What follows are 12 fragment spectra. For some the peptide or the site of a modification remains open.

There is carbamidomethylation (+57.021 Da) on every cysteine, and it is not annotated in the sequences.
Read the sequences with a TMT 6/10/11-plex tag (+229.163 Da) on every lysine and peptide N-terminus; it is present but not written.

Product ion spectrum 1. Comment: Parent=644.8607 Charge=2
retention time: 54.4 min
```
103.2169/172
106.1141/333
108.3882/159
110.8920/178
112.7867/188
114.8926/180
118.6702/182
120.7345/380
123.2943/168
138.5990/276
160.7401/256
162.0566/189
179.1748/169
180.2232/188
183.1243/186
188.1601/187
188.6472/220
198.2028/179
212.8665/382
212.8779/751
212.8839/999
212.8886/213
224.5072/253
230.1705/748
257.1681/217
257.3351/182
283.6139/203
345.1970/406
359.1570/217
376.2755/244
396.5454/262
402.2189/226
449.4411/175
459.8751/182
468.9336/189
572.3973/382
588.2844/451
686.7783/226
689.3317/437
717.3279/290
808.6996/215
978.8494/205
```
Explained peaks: 376.2755 (y1) | 572.3973 (y3) | 345.1970 (b1) | 402.2189 (b2) | 588.2844 (b4) | 717.3279 (b5) | 689.3317 (a5) | 230.1705 (cleaved tag)
Proposed peptide: DGEGEPVK (0.65)
Measured neutral mass: 1287.707 Da

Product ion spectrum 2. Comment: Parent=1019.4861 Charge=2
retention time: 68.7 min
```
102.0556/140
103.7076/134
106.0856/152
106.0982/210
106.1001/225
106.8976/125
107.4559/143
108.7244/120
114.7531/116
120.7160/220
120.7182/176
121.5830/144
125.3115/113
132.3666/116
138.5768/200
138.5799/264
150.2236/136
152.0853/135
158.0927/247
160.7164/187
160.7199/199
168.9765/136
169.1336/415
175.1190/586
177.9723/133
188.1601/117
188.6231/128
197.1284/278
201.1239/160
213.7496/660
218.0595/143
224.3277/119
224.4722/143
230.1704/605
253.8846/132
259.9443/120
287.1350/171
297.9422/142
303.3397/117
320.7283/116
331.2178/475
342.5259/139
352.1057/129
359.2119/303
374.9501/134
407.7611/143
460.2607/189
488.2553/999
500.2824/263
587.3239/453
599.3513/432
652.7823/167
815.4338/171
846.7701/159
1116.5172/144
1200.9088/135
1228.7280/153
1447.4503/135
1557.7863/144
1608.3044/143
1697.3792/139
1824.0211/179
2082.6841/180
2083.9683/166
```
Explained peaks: 175.1190 (y1) | 500.2824 (y4) | 599.3513 (y5) | 359.2119 (b1) | 488.2553 (b2) | 587.3239 (b3) | 815.4338 (b5) | 158.0927 (y1-17) | 287.1350 (y2-17) | 331.2178 (a1) | 460.2607 (a2) | 102.0556 (Imm-E) | 230.1704 (cleaved tag)
Proposed peptide: EEVVEECGYDVPVER (0.95)
Bonds covered: 7 of 14
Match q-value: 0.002
Measured neutral mass: 2036.958 Da
Order not shown by the fragments: V4-E5, E6-D10, P12-E14

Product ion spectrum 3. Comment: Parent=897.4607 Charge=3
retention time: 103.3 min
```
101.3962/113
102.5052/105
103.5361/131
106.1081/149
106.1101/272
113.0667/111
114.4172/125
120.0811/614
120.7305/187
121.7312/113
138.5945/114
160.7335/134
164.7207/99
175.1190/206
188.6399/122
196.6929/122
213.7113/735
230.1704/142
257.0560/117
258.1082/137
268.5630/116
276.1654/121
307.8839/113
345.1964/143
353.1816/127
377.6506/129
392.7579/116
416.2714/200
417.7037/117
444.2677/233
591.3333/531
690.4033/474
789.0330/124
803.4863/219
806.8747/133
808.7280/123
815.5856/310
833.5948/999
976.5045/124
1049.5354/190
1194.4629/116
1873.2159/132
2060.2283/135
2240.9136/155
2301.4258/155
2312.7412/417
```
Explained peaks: 175.1190 (y1) | 276.1654 (y2) | 1049.5354 (y8) | 345.1964 (b1) | 444.2677 (b2) | 591.3333 (b3) | 690.4033 (b4) | 803.4863 (b5) | 416.2714 (a2) | 120.0811 (Imm-F) | 230.1704 (cleaved tag)
Proposed peptide: DVFVLTQFEGEFFEQLQQTR (0.90)
Bonds covered: 8 of 19
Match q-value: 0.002
Measured neutral mass: 2689.360 Da
Order not shown by the fragments: T6-F12, F13-Q18

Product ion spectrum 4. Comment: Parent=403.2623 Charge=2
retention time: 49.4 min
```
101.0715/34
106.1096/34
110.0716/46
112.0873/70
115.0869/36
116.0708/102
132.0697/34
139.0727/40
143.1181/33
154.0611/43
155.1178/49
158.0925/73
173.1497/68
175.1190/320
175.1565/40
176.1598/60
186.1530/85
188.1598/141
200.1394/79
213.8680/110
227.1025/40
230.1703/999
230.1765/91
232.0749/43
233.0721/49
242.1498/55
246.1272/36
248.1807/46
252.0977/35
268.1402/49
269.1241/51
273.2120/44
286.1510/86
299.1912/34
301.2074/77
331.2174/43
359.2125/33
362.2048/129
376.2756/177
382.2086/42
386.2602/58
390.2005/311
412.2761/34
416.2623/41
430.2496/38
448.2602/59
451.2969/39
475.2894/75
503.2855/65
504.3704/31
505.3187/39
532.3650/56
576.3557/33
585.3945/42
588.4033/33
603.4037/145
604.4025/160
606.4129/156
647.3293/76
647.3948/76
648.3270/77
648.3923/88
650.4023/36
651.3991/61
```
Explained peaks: -
Proposed peptide: unknown
Measured neutral mass: 804.510 Da

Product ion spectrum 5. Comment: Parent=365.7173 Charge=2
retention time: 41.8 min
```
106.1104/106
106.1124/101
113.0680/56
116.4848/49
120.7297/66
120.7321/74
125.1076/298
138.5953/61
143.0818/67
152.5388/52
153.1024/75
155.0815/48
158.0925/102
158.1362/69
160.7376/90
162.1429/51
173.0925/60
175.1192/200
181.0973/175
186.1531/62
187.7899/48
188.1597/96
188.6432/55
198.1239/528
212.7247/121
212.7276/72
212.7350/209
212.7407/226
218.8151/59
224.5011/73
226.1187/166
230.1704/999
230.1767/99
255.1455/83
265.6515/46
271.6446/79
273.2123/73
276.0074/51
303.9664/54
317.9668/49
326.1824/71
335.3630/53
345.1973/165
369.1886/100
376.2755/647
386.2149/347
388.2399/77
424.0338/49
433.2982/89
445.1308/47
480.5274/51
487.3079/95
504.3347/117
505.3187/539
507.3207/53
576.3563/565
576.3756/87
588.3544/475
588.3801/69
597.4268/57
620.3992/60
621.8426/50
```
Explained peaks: -
Proposed peptide: unidentified
Measured neutral mass: 729.420 Da

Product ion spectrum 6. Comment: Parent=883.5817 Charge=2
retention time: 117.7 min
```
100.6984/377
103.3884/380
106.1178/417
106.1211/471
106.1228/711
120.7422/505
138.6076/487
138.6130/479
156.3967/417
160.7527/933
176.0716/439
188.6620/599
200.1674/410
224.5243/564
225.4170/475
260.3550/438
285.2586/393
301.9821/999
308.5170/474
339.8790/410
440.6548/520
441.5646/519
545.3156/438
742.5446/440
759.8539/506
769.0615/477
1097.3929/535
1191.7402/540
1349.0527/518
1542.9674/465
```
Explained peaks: -
Proposed peptide: unknown
Measured neutral mass: 1765.149 Da

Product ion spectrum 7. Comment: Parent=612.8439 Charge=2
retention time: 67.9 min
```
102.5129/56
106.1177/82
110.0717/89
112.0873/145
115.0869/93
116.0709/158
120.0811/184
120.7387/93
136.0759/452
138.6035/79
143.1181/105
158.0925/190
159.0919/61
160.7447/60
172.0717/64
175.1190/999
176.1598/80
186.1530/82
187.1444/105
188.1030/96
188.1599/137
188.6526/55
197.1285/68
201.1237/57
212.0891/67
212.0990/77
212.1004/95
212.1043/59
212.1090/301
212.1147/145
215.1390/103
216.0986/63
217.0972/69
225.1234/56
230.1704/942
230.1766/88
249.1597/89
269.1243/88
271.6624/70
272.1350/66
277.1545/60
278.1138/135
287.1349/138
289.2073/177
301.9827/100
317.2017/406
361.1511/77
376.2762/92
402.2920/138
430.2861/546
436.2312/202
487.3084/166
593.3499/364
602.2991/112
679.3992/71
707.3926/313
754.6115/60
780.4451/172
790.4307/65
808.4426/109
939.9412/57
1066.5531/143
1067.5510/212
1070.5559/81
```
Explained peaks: 175.1190 (y1) | 317.2017 (b1) | 430.2861 (b2) | 593.3499 (b3) | 707.3926 (b4) | 808.4426 (b5) | 158.0925 (y1-17) | 287.1349 (y2-17) | 790.4307 (b5-18) | 289.2073 (a1) | 402.2920 (a2) | 679.3992 (a4) | 780.4451 (a5) | 112.0873 (Imm-R-17) | 136.0759 (Imm-Y) | 230.1704 (cleaved tag)
Proposed peptide: SLYNTIER (0.85)
Bonds covered: 6 of 7
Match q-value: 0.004
Measured neutral mass: 1223.673 Da
Order not shown by the fragments: I6-E7

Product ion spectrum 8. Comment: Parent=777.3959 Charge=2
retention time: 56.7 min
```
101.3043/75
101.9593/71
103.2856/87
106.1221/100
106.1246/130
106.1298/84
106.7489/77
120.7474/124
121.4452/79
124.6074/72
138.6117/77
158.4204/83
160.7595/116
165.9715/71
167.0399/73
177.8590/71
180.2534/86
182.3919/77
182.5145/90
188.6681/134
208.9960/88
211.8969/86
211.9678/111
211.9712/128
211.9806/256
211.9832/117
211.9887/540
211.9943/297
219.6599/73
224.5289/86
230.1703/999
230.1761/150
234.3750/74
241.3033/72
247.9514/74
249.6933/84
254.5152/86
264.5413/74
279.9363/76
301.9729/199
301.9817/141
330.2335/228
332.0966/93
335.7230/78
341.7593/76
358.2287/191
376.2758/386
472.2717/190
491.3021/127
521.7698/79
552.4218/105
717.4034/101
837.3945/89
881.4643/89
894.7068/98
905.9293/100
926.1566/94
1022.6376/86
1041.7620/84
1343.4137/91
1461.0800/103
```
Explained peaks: 376.2758 (y1) | 491.3021 (y2) | 717.4034 (y4) | 358.2287 (b1) | 472.2717 (b2) | 837.3945 (b5) | 330.2335 (a1) | 230.1703 (cleaved tag)
Proposed peptide: QNYSDPEDK (0.75)
Measured neutral mass: 1552.777 Da

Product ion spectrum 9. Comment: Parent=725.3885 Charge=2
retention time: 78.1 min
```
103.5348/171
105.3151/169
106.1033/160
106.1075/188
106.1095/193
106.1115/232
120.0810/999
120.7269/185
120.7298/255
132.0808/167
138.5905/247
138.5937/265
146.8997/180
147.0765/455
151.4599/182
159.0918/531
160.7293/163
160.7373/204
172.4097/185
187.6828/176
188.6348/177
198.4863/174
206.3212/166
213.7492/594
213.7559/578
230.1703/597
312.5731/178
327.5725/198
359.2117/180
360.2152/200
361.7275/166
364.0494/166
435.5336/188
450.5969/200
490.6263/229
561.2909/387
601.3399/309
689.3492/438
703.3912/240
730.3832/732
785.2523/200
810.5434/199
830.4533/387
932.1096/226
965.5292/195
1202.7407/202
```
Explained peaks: 147.0765 (y1) | 359.2117 (b1) | 601.3399 (b3) | 730.3832 (b4) | 120.0810 (Imm-F) | 230.1703 (cleaved tag)
Proposed peptide: ELEEVVDFLQ (0.25)
Measured neutral mass: 1448.762 Da

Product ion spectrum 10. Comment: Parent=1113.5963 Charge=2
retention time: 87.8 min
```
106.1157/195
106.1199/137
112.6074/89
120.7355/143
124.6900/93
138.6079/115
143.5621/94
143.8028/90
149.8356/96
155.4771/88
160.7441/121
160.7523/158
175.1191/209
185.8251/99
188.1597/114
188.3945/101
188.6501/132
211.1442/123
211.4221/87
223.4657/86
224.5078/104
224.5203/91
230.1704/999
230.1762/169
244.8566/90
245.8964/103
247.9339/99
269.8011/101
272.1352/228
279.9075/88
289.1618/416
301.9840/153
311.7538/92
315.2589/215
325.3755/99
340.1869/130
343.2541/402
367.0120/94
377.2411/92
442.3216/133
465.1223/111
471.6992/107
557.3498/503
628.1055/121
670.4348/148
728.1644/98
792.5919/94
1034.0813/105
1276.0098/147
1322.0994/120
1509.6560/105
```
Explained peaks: 175.1191 (y1) | 289.1618 (y2) | 343.2541 (b1) | 442.3216 (b2) | 557.3498 (b3) | 670.4348 (b4) | 272.1352 (y2-17) | 315.2589 (a1) | 340.1869 (int(PLE)) | 230.1704 (cleaved tag)
Proposed peptide: LVDLPLEGETDLQGLDNR (0.85)
Bonds covered: 6 of 17
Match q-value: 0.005
Measured neutral mass: 2225.178 Da
Order not shown by the fragments: P5-D16

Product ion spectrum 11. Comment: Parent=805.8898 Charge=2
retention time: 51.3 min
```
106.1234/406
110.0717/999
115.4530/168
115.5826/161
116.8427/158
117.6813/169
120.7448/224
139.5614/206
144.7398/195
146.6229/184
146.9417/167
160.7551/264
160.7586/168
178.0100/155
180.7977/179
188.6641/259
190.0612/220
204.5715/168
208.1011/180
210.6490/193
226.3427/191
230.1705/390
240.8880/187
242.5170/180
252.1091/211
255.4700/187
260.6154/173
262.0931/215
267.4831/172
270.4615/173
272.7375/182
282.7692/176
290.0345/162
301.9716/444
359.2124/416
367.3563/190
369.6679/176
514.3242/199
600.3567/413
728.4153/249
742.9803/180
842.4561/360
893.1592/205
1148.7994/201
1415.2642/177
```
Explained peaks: 359.2124 (b1) | 600.3567 (b3) | 728.4153 (b4) | 842.4561 (b5) | 110.0717 (Imm-H) | 230.1705 (cleaved tag)
Proposed peptide: ELQQNVNHNGDN (0.50)
Measured neutral mass: 1609.765 Da

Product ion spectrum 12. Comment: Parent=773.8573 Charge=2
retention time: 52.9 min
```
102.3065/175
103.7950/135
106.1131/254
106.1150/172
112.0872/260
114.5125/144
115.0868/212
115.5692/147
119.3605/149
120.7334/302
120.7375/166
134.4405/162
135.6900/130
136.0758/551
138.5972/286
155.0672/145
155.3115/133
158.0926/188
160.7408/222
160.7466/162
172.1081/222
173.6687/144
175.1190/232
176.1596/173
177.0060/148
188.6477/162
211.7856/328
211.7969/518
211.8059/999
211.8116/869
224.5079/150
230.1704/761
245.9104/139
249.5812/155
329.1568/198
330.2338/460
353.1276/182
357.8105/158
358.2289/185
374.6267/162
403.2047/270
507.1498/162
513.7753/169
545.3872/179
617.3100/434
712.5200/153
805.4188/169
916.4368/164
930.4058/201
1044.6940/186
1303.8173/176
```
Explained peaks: 175.1190 (y1) | 403.2047 (y5) | 930.4058 (y10) | 358.2289 (b1) | 617.3100 (b4) | 158.0926 (y1-17) | 329.1568 (y4-17) | 330.2338 (a1) | 112.0872 (Imm-R-17) | 136.0758 (Imm-Y) | 230.1704 (cleaved tag)
Proposed peptide: QSGDYGYGSGGGGR (0.70)
Measured neutral mass: 1545.700 Da

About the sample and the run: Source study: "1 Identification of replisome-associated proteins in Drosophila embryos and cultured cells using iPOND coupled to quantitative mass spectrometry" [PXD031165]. Sample organism: Drosophila melanogaster. Sample details: material: whole embryos; time: 3-5 h after egg laying (post-MZT); extract: iPOND streptavidin pull-down of EdU-labelled nascent chromatin; multiplexed conditions: EdU pulse and thymidine chase replicates. Proteolysis: trypsin. Fragmentation technique: HCD.